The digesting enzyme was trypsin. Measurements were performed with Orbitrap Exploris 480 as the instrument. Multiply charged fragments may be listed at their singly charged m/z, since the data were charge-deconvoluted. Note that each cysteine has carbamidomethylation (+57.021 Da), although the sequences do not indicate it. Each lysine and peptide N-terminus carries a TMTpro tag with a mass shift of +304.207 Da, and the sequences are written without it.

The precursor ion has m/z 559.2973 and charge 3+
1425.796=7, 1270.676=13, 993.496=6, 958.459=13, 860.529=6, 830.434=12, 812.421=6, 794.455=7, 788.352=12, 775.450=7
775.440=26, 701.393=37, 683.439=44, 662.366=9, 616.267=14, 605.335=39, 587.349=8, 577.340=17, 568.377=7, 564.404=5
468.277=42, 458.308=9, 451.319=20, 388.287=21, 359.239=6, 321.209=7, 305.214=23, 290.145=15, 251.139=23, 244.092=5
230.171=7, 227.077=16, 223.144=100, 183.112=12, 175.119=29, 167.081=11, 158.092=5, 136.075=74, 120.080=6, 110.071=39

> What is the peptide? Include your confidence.
YHLGLATPNDDR
Est. probability: 99%
Alternatives: nothing close

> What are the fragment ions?
- immonium H, 110.071
- immonium Y, 136.075
- y1-NH3, 158.092
- y1, 175.119
- y2, 290.145
- intact tag, 305.214
- b1, 468.277
- a2, 577.340
- b2, 605.335
- y5, 616.267
- b4, 775.440
- y7, 788.352
- y9, 958.459

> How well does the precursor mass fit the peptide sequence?
Theoretical m/z 559.2956; mass error +3.0 ppm.

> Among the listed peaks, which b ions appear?
b1, b2 and b4.

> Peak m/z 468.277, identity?
The peak at m/z 468.277 is the ion b1, which here means the first residue (Y), charge 1+.